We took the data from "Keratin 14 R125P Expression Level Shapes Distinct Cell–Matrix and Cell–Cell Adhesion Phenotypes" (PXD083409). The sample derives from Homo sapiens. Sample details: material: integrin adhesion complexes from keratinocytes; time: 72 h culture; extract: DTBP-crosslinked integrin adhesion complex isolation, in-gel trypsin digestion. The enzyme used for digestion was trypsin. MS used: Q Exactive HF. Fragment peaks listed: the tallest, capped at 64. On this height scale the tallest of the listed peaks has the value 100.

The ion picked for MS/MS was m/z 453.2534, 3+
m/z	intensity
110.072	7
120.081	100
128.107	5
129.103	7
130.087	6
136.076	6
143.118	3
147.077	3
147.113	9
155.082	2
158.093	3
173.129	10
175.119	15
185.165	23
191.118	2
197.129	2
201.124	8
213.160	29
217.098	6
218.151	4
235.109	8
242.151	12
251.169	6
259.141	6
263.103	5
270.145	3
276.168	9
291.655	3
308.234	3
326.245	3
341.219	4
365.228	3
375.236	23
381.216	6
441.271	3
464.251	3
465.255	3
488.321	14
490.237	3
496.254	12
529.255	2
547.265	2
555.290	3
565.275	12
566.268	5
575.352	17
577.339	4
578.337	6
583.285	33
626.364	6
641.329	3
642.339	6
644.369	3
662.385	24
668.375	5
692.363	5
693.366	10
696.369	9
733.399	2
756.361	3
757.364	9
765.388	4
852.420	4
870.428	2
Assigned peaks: y1 +R at 175.119; y2 +T at 276.168; y3 +V at 375.236; y4 +L at 488.321; y5 +S at 575.352; b5 at 583.285; y1-NH3 at 158.093; y2-NH3 at 259.141; b5-H2O at 565.275; b5-NH3 at 566.268; b7-H2O at 765.388; b8-H2O at 852.420; a2 at 197.129
ID: (pyro)-QLTWASISLVTR
Est. probability: 0.65
Also possible: (pyro)-QLTWAISSLVTR, 0.35
Two adjacent residues could be the other way round.
Precursor neutral mass: 1356.738 Da